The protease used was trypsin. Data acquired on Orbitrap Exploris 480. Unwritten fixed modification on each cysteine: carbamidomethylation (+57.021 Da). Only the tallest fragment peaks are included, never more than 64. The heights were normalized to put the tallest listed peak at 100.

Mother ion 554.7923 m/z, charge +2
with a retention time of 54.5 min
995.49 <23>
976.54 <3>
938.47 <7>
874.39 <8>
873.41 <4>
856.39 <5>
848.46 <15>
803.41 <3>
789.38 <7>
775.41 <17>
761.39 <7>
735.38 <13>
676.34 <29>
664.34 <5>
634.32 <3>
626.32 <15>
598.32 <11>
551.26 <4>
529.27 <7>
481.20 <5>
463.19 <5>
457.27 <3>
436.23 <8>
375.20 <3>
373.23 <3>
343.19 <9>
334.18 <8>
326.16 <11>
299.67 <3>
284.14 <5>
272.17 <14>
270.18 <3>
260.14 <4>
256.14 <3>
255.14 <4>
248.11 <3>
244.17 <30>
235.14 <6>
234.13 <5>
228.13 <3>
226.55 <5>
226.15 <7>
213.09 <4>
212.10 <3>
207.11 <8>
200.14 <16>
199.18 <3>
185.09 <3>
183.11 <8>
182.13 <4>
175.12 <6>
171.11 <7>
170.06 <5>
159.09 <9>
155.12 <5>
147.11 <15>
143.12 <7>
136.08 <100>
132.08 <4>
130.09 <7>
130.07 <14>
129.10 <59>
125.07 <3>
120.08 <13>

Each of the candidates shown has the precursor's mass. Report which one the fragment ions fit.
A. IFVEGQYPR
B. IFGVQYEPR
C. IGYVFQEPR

C = IGYVFQEPR. Looking at matched b and y ions, we get 3 for A, 3 for B and 9 for C.

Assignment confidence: 99%
Ion assignments:
| m/z | ion |
|---|---|
| 175.12 | y1 |
| 272.17 | y2 |
| 529.27 | y4 |
| 676.34 | y5 |
| 775.41 | y6 |
| 938.47 | y7 |
| 995.49 | y8 |
| 171.11 | b2 |
| 334.18 | b3 |
| 255.14 | y2-NH3 |
| 143.12 | a2 |
| 375.20 | internal-VFQ |
| 120.08 | imm(F) |
| 136.08 | imm(Y) |